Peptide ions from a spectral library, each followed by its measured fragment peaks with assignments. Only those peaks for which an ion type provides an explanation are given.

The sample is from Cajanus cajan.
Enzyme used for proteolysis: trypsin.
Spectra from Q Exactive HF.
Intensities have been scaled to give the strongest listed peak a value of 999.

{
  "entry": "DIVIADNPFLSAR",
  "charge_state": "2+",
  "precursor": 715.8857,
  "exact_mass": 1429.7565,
  "MZ": [157.1334, 158.0922, 175.1190, 185.1285, 185.1650, 187.0716, 201.1233, 213.1595, 217.1334, 229.1184, 233.1646, 245.1280, 246.1561, 261.1594, 300.1544, 301.1141, 328.1866, 333.1883, 345.6996, 358.2126, 399.2238, 429.2443, 441.2713, 445.2429, 446.2711, 593.3406, 673.3654, 690.3934, 787.4118, 804.4363, 902.4376, 919.4639, 972.4896, 973.4758, 990.5001, 1086.5626, 1103.5837, 1202.6536],
  "rel_int": [16, 17, 134, 19, 143, 10, 925, 75, 33, 843, 72, 18, 45, 80, 62, 14, 477, 120, 12, 13, 33, 14, 52, 13, 63, 59, 44, 431, 54, 697, 34, 443, 32, 56, 999, 47, 730, 194],
  "ion": ["internal IA-CO", "y1-NH3", "y1", "internal IA", "internal IV-CO", "internal AD", "a2", "internal IV", "internal PF-CO", "b2", "internal FL-CO", "internal PF", "y2", "internal FL", "internal IAD", "internal ADN", "b3", "y3", "y6 2+", "internal PFL", "internal VIAD", "y4-NH3", "b4", "internal PFLS", "y4", "y5", "y6-NH3", "y6", "y7-NH3", "y7", "y8-NH3", "y8", "y9-H2O", "y9-NH3", "y9", "y10-NH3", "y10", "y11"]
}
Match confidence: secure